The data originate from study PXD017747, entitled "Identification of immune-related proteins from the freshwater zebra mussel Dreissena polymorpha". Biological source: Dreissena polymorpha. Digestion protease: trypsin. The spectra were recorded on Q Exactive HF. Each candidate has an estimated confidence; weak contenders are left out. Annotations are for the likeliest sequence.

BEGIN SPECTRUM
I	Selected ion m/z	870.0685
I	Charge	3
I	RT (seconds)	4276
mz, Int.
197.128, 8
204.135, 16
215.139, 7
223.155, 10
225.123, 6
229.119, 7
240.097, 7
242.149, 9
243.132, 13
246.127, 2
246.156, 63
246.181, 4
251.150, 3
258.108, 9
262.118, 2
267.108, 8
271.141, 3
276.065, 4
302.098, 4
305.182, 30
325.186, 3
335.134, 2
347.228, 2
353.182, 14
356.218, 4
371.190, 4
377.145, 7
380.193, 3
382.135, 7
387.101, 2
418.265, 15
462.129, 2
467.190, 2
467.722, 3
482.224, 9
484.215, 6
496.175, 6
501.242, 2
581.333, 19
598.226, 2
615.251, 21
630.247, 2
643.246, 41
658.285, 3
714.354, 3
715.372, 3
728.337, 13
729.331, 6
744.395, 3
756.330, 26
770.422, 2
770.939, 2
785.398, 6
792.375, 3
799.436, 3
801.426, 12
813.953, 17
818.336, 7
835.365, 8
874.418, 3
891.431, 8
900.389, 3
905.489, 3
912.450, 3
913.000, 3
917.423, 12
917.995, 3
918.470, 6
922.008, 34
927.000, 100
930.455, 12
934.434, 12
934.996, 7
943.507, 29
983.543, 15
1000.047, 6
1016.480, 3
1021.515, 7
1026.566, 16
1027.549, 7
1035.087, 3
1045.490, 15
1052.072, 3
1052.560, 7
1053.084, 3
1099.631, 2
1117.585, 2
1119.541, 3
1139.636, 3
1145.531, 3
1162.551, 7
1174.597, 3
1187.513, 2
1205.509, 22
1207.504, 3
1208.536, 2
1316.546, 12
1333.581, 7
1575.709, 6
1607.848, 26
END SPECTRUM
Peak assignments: y2 (204.14) | y3 (305.18) | y4 (418.27) | y5 (581.33) | y6 (744.40) | y7 (801.43) | y8 (930.46) | y9 (1045.49) | y10 (1205.51) | y11 (1333.58) | y13 (1575.71) | b5 (501.24) | b8 (835.37) | b9 (934.43) | b9 2+ (467.72) | b11 (1162.55) | y8-H2O (912.45) | y10-H2O (1187.51) | y11-NH3 (1316.55) | y11-H2O 2+ (658.29) | b5-NH3 (484.22) | b8-NH3 (818.34) | b9-NH3 (917.42) | b10-NH3 (1016.48) | b11-NH3 (1145.53) | internal GNV (271.14) | internal DEG (302.10) | internal YGN (335.13) | internal C[+57.0215]DEG (462.13)
Plausible peptides:
  ASGNK[+43.0058]YGNVVELQC[+57.0215]DEGYYLTGK	fairly confident, 85%
Modifications: carbamylation on K5 and carbamidomethylation on C14
Calculated mass: 2607.1911 Da
Mass error: -2.9 ppm
Taxon: Dreissena polymorpha
Measured neutral mass: 2607.184 Da
Order not shown by the fragments: A1-K5, Y6-N8, G22-K23